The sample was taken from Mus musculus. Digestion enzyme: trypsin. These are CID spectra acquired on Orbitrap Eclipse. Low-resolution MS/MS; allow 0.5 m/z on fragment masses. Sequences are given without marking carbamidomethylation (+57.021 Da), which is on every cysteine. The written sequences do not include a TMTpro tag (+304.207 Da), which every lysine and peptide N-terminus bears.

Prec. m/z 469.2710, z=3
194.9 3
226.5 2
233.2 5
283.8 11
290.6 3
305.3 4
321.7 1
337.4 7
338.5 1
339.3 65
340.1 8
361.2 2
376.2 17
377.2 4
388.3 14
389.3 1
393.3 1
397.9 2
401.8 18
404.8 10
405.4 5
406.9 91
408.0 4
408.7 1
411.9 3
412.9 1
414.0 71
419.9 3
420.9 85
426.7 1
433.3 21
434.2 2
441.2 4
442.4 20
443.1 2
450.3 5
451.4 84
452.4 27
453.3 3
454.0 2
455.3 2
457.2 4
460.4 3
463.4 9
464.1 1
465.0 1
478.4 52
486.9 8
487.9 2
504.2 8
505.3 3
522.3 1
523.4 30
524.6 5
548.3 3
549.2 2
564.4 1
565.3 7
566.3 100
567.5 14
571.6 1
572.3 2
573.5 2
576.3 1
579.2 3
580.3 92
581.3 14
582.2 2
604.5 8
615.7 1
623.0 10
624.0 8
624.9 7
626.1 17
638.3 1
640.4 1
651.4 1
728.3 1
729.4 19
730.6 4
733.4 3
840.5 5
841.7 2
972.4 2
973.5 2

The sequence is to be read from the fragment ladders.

The uncharged mass of the precursor at m/z 469.2710 (3+) is 1404.791 Da.

From a start of water plus a proton (19.018), the y ions read from the C-terminal end:
y1 451.4: +432.4 = K(+304.21)
y2 566.3: +114.9 = D
y3 729.4: +163.1 = Y
From: last y ion; to: whole peptide (MH+); difference: 676.4 = tentatively W + W, after taking off the terminal +304.21

With a proton (1.007) as the starting point, the b ladder from the N-terminus reads:
b2 523.4: +522.4 = a mass that would fit A + F, or A + M(+15.99), or M + S, after taking off the terminal +304.21
b3 580.3: +56.9 = G
b5 840.5: +260.2 = a mass that would fit E + M, or F + L/I, or L/I + M(+15.99), or P + Y
Subtracting water and the last b ion from MH+: 547.3 = a mass that would fit D + K(+304.21)

Between the cleavages of b 580.3 and y 729.4, by the precursor mass: 97.1 = P

These singly charged ions give only part of the sequence: (522.4 Da)GPYDK.

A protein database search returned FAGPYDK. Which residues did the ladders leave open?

(+304.21)-FA weighs 522.313, for the gap of 522.4.
The whole peptide comes to 1404.790 Da, against 1404.791 measured.

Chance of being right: 99%
Assigned peaks:
* 283.8 = y2(2+)
* 339.3 = b4(2+)
* 404.8 = y4-H2O(2+)
* 411.9 = b5-H2O(2+)
* 414.0 = y4(2+)
* 420.9 = b5(2+)
* 433.3 = y1-H2O or y5-H2O(2+)
* 442.4 = y5(2+)
* 451.4 = y1
* 463.4 = precursor-H2O(3+)
* 523.4 = b2
* 548.3 = y2-H2O
* 566.3 = y2
* 567.5 = y2 isotope
* 580.3 = b3
* 581.3 = b3 isotope
* 729.4 = y3
* 730.6 = y3 isotope
* 840.5 = b5